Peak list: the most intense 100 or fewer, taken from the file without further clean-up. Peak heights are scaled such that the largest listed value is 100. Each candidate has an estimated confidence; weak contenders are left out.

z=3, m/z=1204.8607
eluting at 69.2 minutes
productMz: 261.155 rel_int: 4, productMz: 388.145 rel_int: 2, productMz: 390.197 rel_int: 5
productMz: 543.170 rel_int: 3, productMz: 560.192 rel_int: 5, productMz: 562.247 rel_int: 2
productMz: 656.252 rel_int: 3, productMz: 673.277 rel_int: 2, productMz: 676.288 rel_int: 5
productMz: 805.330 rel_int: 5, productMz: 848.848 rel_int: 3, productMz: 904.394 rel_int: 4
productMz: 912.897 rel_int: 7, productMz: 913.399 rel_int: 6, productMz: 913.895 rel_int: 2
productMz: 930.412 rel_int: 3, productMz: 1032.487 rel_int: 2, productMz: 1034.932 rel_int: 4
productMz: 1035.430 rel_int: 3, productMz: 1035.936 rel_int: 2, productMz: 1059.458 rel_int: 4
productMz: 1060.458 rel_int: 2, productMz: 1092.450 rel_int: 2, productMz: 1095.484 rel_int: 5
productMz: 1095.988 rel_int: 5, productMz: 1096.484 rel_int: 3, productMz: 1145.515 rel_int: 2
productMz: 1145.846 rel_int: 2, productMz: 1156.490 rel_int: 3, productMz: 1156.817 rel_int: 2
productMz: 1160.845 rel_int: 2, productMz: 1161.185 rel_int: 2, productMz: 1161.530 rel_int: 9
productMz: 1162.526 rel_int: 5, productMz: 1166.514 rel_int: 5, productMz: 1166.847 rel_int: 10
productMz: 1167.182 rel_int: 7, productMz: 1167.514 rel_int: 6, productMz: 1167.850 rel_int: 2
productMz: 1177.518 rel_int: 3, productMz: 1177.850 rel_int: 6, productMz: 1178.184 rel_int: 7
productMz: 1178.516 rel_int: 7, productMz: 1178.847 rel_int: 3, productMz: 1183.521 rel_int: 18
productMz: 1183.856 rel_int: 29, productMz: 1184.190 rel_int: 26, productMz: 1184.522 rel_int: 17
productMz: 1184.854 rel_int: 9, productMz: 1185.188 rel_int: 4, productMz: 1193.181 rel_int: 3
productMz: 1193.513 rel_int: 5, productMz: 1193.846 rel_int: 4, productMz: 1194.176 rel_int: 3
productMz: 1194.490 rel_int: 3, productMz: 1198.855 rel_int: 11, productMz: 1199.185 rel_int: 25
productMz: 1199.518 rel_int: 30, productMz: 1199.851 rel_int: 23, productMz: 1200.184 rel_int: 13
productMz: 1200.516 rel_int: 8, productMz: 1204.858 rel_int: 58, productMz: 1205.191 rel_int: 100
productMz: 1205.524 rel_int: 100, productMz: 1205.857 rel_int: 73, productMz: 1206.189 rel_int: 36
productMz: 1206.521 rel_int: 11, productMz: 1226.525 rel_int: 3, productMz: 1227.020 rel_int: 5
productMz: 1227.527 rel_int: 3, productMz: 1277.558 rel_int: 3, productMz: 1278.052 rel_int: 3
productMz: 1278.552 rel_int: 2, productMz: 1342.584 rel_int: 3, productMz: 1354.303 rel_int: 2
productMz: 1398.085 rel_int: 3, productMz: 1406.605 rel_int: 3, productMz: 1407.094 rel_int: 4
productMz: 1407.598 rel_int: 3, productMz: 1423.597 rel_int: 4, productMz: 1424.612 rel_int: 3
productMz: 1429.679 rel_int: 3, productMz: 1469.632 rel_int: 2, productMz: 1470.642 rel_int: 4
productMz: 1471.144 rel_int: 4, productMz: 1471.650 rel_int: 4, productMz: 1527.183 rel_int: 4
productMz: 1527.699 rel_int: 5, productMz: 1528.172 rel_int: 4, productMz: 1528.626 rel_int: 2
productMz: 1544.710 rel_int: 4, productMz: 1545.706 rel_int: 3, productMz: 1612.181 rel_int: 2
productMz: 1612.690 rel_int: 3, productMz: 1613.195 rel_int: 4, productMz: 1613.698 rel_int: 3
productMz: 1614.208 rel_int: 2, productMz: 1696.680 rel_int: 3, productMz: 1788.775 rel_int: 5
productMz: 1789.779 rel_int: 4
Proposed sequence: DGNTGDIKEEGTLVDEDKGTDM(ox)DEKVENGDENK (0.99)
Formula: C143H230N40O67S
Annotated peaks: y2+ = 261.155; b4+ = 388.145; y3+ = 390.197; b6-NH3+ = 543.170; b6+ = 560.192; y5+ = 562.247; b7-NH3+ = 656.252; b7+ = 673.277; y6+ = 676.288; y7+ = 805.330; y15++ = 848.848; y8+ = 904.394; y16++ = 912.897; y16++ isotope = 913.399; y16++ 2nd isotope = 913.895; b9+ = 930.412; y9+ = 1032.487; y18++ = 1034.932; y18++ isotope = 1035.430; y18++ 2nd isotope = 1035.936; b10+ = 1059.458; b10+ isotope = 1060.458; y19++ = 1092.450; b21++ = 1095.484; b21++ isotope = 1095.988; b21++ 2nd isotope = 1096.484; y10+ = 1161.530; y10+ isotope = 1162.526; y32+++ = 1166.514; y32+++ isotope = 1166.847; y32+++ 2nd isotope = 1167.182; y32+++ 3rd isotope = 1167.514; precursor-CH4SO+++ = 1183.521; precursor-CH4SO+++ isotope = 1183.856; precursor-CH4SO+++ 2nd isotope = 1184.190; precursor-CH4SO+++ 3rd isotope = 1184.522; precursor-H2O+++ = 1198.855; precursor-H2O+++ isotope = 1199.185; precursor-H2O+++ 2nd isotope = 1199.518; precursor-H2O+++ 3rd isotope = 1199.851; precursor+++ = 1204.858; precursor+++ isotope = 1205.191; precursor+++ 2nd isotope = 1205.524; precursor+++ 3rd isotope = 1205.857; b23++ = 1226.525; b23++ isotope = 1227.020; b23++ 2nd isotope = 1227.527; y23++ = 1277.558; y23++ isotope = 1278.052; y23++ 2nd isotope = 1278.552; y25++ = 1406.605; y25++ isotope = 1407.094; y25++ 2nd isotope = 1407.598; y12+ = 1423.597; y12+ isotope = 1424.612; b14+ = 1429.679; y26++ = 1470.642; y26++ isotope = 1471.144; y26++ 2nd isotope = 1471.650; y27++ = 1527.183; b15+ = 1544.710; b15+ isotope = 1545.706; b30++ = 1612.181; b30++ isotope = 1612.690; b30++ 2nd isotope = 1613.195; b30++ 3rd isotope = 1613.698; y15+ = 1696.680; b17+ = 1788.775; b17+ isotope = 1789.779

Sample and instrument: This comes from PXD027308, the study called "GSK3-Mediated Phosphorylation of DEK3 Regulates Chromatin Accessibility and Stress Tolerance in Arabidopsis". The sample comes from Arabidopsis thaliana. Experimental condition: material: seedling nuclei; time: 10 days old; genotype: DEK3-GFP wild type; treatment: GFP immunoprecipitation; extract: anti-GFP pull-down of cross-linked nuclear extract. Cleavage enzyme: trypsin. MS instrument: Q Exactive | fragmentation: HCD.